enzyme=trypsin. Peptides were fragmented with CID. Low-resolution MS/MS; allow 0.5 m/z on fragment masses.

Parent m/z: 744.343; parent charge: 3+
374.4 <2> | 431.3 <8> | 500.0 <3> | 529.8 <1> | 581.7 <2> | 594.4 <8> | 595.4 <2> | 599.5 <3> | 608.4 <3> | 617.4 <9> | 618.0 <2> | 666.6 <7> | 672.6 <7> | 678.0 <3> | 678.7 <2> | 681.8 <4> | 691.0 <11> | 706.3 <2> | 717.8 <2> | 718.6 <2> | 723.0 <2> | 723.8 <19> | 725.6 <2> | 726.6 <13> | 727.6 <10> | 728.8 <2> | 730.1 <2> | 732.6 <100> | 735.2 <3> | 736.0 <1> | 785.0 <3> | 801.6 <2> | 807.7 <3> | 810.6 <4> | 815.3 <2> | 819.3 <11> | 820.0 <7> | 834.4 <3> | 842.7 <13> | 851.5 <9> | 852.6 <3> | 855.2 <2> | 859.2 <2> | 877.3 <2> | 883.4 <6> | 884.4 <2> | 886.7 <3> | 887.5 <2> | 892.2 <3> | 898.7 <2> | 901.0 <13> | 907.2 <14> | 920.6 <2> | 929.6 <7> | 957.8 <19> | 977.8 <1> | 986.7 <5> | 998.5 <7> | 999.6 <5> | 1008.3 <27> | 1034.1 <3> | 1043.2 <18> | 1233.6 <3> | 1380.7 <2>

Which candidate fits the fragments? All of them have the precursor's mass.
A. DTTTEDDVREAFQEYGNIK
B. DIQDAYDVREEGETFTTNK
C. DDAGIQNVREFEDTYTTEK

A (DTTTEDDVREAFQEYGNIK).

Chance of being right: 0.99
Marked peaks: {"y17++": 1008.3, "y16++": 957.8, "b18++": 1043.2, "y15++": 907.2, "y14++": 842.7, "b15++": 901.0, "b14++": 819.3, "b12++": 691.0, "b11++": 617.4, "y7": 851.5, "y5": 594.4, "y4": 431.3, "y8": 998.5, "b16++": 929.6, "y8 13C": 999.6, "b17++": 986.7, "b12-H2O++": 681.8, "y7 13C": 852.6, "b11": 1233.6, "b11-H2O++": 608.4, "y11++": 678.0, "b18-H2O++": 1034.1, "y8++": 500.0, "y13++": 785.0, "b12": 1380.7, "y5 13C": 595.4}